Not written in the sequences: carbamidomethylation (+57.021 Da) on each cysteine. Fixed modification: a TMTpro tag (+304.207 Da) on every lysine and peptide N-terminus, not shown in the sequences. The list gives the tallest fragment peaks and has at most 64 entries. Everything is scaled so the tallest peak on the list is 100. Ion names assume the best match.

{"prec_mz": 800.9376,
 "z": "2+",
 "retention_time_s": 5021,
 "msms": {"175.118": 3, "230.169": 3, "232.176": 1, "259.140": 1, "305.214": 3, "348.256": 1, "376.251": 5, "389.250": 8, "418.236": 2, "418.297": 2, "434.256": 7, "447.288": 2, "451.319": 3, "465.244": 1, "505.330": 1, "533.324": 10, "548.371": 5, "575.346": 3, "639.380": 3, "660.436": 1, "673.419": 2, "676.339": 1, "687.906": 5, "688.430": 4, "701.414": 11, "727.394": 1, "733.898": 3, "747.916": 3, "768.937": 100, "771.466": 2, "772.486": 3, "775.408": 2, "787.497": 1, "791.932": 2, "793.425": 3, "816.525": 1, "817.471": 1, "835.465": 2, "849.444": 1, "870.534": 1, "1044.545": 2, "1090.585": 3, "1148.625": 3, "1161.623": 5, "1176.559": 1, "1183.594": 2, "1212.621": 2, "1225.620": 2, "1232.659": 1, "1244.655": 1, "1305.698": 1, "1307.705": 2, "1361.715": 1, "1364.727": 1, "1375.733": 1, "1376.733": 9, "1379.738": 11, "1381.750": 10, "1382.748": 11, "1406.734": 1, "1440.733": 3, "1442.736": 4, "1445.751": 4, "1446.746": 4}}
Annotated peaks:
ion	m/z
y1 +R	175.118
y3 +IT	389.250
y11	1225.620
b1 +A	376.251
b2 +A	447.288
b4 +GA	575.346
b5 +L	688.430
b6 +M[+15.9949]	835.465
b9 +VYD	1212.621
y2-NH3	259.140
y7-CH4SO	849.444
y10-CH4SO	1090.585
y11-CH4SO	1161.623
b6-CH4SO	771.466
b7-CH4SO	870.534
b9-CH4SO	1148.625
b10-H2O	1307.705
a1	348.256
a5	660.436
prec-CH4SO++	768.937
prec-H2O++	791.932
cleaved tag	305.214
Putative peptide: AAGALM[+15.9949]VYDITR (high, 85%)
Mods: oxidation on M6; Molecular formula: C64[13C]7H118N16[15N]2O21S; Monoisotopic mass: 1599.8615 Da; Bond coverage: 7 of 11; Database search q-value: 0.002; Taxon: Homo sapiens; Neutral mass: 1599.861 Da; Order not fixed by the main ion series: G3-A4, V7-D9, I10-T11

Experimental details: The biological material was derived from Homo sapiens. Recorded for this sample: strain: GSC456; material: glioblastoma stem cells; health: glioblastoma; fraction: 04. Proteins were subjected to digestion with trypsin. Instrument = Orbitrap Fusion Lumos; fragmentation = HCD.